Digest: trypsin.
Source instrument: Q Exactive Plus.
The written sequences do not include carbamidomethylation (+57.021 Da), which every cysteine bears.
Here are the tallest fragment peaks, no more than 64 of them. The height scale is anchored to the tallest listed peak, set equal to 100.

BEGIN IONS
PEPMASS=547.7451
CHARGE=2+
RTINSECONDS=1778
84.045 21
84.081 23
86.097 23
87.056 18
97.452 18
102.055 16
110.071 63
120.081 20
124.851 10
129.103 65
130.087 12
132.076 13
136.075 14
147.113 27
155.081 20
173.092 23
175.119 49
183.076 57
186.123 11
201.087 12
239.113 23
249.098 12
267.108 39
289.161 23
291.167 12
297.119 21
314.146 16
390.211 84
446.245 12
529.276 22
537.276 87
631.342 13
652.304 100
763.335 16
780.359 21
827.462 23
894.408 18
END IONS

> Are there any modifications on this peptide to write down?
No, there is none to report.

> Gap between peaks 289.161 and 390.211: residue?
Subtraction gives 101.050, which matches the residue mass of threonine (T) (101.048).

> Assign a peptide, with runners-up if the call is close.
EANQDFTNR (firm)

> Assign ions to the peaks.
y1 (175.119), y2 (289.161), y3 (390.211), y4 (537.276), y5 (652.304), y6 (780.359), y7 (894.408), b2 (201.087), y6-NH3 (763.335), b2-H2O (183.076), b3-H2O (297.119), a1 (102.055), a2 (173.092), internal ANQ (314.146), imm. E-H2O (84.045), imm. N (87.056), imm. F (120.081)